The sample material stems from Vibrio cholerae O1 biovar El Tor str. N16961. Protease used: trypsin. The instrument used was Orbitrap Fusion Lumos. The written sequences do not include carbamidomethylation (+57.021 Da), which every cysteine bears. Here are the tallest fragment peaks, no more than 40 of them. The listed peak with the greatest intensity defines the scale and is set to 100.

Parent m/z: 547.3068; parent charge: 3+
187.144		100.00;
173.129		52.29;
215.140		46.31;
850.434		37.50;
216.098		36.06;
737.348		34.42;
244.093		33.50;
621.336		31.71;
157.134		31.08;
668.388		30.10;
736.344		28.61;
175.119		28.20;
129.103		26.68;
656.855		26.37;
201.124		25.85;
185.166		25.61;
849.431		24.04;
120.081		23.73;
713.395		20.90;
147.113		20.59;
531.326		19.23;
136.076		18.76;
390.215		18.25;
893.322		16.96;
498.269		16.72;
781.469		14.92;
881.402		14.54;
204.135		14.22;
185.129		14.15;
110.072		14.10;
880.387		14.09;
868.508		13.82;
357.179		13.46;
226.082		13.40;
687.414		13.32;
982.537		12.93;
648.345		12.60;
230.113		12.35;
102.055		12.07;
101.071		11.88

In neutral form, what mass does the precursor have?
M = (m/z − 1.00728) × 3 = 1638.899 Da.

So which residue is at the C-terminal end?
Arginine, symbol R.

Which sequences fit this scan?
- TIIAGTTNSLHSVGLR (confidence 99%)

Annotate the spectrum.
y1 (175.119); y5 (531.326); y6 (668.388); y7 (781.469); y8 (868.508); y9 (982.537); y12^2 (621.336); y13^2 (656.855); y14^2 (713.395); b2 (215.140); a2 (187.144); internal AGT (230.113); immonium H (110.072)